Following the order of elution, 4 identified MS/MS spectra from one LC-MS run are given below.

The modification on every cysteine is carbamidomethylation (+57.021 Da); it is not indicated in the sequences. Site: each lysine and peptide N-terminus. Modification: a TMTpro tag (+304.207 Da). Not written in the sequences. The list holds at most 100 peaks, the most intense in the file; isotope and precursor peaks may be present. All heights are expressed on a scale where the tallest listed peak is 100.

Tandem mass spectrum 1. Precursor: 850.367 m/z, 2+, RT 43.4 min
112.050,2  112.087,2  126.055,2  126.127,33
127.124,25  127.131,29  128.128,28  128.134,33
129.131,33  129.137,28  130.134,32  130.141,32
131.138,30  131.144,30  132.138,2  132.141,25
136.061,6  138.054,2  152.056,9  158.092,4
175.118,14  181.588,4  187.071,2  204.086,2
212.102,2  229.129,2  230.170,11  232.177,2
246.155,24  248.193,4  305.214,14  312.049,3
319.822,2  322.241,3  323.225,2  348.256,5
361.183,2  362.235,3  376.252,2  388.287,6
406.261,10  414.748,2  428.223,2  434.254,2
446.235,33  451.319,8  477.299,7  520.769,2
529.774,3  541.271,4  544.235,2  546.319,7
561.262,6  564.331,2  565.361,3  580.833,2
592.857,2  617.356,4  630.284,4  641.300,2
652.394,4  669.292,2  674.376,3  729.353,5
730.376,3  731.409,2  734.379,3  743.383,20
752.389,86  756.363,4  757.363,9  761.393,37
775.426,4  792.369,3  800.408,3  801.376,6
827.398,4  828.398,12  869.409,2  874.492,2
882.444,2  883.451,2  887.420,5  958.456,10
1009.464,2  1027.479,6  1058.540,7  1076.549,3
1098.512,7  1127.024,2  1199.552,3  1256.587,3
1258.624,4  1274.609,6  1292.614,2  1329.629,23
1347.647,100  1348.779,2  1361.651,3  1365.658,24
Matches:
1. TAS(ph)AGTVS(ph)DAEAR [very high]
Modified residues: phosphorylation on S3 and phosphorylation on S8 | Formula: C56[13C]7H109N17[15N]2O31P2 | Share of listed intensity explained: 51%
Fragment ions:
| m/z | ion |
|---|---|
| 112.087 | immonium R-NH3 |
| 126.127 | tag reporter |
| 127.124 | tag reporter |
| 127.131 | tag reporter |
| 128.128 | tag reporter |
| 128.134 | tag reporter |
| 129.131 | tag reporter |
| 129.137 | tag reporter |
| 130.134 | tag reporter |
| 130.141 | tag reporter |
| 131.138 | tag reporter |
| 131.144 | tag reporter |
| 132.138 | tag reporter |
| 132.141 | tag reporter |
| 158.092 | y1-NH3 |
| 175.118 | y1 |
| 229.129 | y2-NH3 |
| 246.155 | y2 |
| 305.214 | tag ion |
| 406.261 | b1 |
| 428.223 | y4-H2O |
| 446.235 | y4 |
| 477.299 | b2 |
| 544.235 | y5-NH3 |
| 546.319 | b3-H3PO4 |
| 561.262 | y5 |
| 617.356 | b4-H3PO4 |
| 630.284 | y6-H3PO4 |
| 674.376 | b5-H3PO4 |
| 729.353 | y7-H3PO4 |
| 775.426 | b6-H3PO4 |
| 801.376 | precursor-H3PO4++ |
| 874.492 | b7-H3PO4 |
| 887.420 | y9-H3PO4 |
| 958.456 | y10-H3PO4 |

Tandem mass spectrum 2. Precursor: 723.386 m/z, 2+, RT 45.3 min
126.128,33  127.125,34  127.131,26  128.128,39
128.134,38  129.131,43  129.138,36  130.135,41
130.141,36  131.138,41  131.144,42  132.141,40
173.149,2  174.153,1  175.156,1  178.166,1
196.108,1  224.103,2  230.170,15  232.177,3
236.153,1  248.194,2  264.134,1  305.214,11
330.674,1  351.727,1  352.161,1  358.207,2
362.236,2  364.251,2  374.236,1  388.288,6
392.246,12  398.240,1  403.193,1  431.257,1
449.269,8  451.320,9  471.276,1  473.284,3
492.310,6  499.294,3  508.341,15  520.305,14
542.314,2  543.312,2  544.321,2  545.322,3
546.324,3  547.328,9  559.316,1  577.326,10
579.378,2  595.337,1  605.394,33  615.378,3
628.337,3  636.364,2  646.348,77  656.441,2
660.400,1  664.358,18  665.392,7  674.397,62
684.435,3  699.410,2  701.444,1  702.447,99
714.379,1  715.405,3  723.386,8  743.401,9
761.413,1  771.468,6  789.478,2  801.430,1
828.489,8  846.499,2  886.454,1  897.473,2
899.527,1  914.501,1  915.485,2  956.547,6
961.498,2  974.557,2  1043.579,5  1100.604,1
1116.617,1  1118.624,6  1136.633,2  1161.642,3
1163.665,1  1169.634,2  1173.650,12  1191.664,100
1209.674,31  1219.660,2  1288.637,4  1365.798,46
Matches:
1. SGAGS(ph)PPGK [very high]
Modified residues: phosphorylation on S5 | Formula: C47[13C]14H103N12[15N]4O21P | Share of listed intensity explained: 71%
Fragment ions:
| m/z | ion |
|---|---|
| 126.128 | tag reporter |
| 127.125 | tag reporter |
| 127.131 | tag reporter |
| 128.128 | tag reporter |
| 128.134 | tag reporter |
| 129.131 | tag reporter |
| 129.138 | tag reporter |
| 130.135 | tag reporter |
| 130.141 | tag reporter |
| 131.138 | tag reporter |
| 131.144 | tag reporter |
| 132.141 | tag reporter |
| 305.214 | tag ion |
| 351.727 | y4++ |
| 364.251 | a1 |
| 392.246 | b1 |
| 431.257 | b2-H2O |
| 449.269 | b2 |
| 451.320 | y1 |
| 492.310 | a3 |
| 508.341 | y2 |
| 520.305 | b3 |
| 559.316 | b4-H2O |
| 577.326 | b4 |
| 605.394 | y3 |
| 646.348 | b5-H3PO4 |
| 674.397 | precursor-H3PO4++ |
| 684.435 | y4-H2O |
| 702.447 | y4 |
| 714.379 | precursor-H2O++ |
| 723.386 | precursor++ |
| 743.401 | b6-H3PO4 |
| 771.468 | y5-H3PO4 |
| 828.489 | y6-H3PO4 |
| 897.473 | b8-H3PO4 |
| 899.527 | y7-H3PO4 |
| 956.547 | y8-H3PO4 |

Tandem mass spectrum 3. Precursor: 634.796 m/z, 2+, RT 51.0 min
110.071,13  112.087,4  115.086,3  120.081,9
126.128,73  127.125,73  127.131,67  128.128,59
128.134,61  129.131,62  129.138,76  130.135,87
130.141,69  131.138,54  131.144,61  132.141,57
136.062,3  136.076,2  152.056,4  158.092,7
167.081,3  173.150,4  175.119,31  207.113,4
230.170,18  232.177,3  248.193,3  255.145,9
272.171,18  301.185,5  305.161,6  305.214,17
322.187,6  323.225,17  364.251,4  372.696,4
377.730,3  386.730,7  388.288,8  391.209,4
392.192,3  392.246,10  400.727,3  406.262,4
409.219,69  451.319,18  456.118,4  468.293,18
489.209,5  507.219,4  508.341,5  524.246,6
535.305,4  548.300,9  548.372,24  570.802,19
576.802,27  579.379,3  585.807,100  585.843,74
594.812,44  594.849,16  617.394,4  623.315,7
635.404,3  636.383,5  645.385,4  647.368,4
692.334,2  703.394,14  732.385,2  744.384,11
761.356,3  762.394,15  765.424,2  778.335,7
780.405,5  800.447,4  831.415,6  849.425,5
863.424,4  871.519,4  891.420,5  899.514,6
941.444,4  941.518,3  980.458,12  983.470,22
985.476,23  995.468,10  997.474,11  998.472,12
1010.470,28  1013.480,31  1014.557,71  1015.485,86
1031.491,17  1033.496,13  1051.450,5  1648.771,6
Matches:
1. SSS(ph)VDSFR [high]
Modified residues: phosphorylation on S3 | Formula: C44[13C]7H83N12[15N]2O21P | Share of listed intensity explained: 57%
Fragment ions:
| m/z | ion |
|---|---|
| 112.087 | immonium R-NH3 |
| 120.081 | immonium F |
| 126.128 | tag reporter |
| 127.125 | tag reporter |
| 127.131 | tag reporter |
| 128.128 | tag reporter |
| 128.134 | tag reporter |
| 129.131 | tag reporter |
| 129.138 | tag reporter |
| 130.135 | tag reporter |
| 130.141 | tag reporter |
| 131.138 | tag reporter |
| 131.144 | tag reporter |
| 132.141 | tag reporter |
| 158.092 | y1-NH3 |
| 175.119 | y1 |
| 305.161 | y2-NH3 |
| 305.214 | tag ion |
| 322.187 | y2 |
| 364.251 | a1 |
| 391.209 | y3-H2O |
| 392.192 | y3-NH3 |
| 392.246 | b1 |
| 409.219 | y3 |
| 507.219 | y4-NH3 |
| 524.246 | y4 |
| 548.300 | b3-H3PO4 |
| 585.807 | precursor-H3PO4++ |
| 623.315 | y5 |
| 647.368 | b4-H3PO4 |
| 692.334 | y6-H3PO4 |
| 762.394 | b5-H3PO4 |
| 849.425 | b6-H3PO4 |

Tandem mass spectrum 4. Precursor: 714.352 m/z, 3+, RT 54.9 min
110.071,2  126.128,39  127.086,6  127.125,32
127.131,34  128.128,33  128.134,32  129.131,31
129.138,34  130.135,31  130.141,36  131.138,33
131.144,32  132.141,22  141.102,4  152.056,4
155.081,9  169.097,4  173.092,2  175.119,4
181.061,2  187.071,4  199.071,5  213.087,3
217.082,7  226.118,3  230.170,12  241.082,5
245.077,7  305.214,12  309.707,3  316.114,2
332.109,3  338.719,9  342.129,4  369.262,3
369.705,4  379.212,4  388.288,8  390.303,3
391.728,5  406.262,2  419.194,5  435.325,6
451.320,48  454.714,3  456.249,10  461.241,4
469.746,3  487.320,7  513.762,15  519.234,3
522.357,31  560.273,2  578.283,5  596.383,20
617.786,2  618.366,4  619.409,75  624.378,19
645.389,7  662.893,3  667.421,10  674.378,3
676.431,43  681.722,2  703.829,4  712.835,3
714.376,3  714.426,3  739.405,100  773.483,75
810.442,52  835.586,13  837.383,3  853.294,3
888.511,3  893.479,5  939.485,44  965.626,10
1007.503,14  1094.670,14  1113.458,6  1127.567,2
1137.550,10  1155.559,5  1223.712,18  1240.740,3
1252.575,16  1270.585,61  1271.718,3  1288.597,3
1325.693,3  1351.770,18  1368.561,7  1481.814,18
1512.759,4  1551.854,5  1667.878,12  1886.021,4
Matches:
1. LS(ph)HDAESEDPGPAK [very high]
Modified residues: phosphorylation on S2 | Formula: C76[13C]14H144N19[15N]4O34P | Share of listed intensity explained: 76%
Fragment ions:
| m/z | ion |
|---|---|
| 110.071 | immonium H |
| 126.128 | tag reporter |
| 127.086 | internal-PG-CO |
| 127.125 | tag reporter |
| 127.131 | tag reporter |
| 128.128 | tag reporter |
| 128.134 | tag reporter |
| 129.131 | tag reporter |
| 129.138 | tag reporter |
| 130.135 | tag reporter |
| 130.141 | tag reporter |
| 131.138 | tag reporter |
| 131.144 | tag reporter |
| 132.141 | tag reporter |
| 141.102 | internal-PA-CO |
| 155.081 | internal-PG |
| 169.097 | internal-PA |
| 187.071 | internal-DA |
| 199.071 | internal-ES-H2O |
| 213.087 | internal-DP |
| 217.082 | internal-ES |
| 226.118 | internal-GPA |
| 245.077 | internal-ED |
| 305.214 | tag ion |
| 316.114 | internal-DAE |
| 332.109 | internal-SED |
| 338.719 | y4++ |
| 342.129 | internal-EDP |
| 390.303 | a1 |
| 419.194 | b4++ |
| 451.320 | y1 |
| 454.714 | b5++ |
| 487.320 | b2-H3PO4 |
| 513.762 | b7-H3PO4++ |
| 519.234 | b6++ |
| 522.357 | y2 |
| 578.283 | b8-H3PO4++ |
| 619.409 | y3 |
| 624.378 | b3-H3PO4 |
| 676.431 | y4 |
| 739.405 | b4-H3PO4 |
| 773.483 | y5 |
| 810.442 | b5-H3PO4 |
| 837.383 | b4 |
| 888.511 | y6 |
| 939.485 | b6-H3PO4 |
| 1155.559 | b8-H3PO4 |
| 1270.585 | b9-H3PO4 |
| 1368.561 | b9 |

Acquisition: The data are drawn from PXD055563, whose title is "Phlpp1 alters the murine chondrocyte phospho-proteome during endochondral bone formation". Species sampled: Mus musculus. The sample: material: chondrocytes; extract: phosphopeptide enriched (Fe-NTA); fraction: 09. The proteins underwent trypsin digestion. The instrument in this experiment was Orbitrap Fusion Lumos.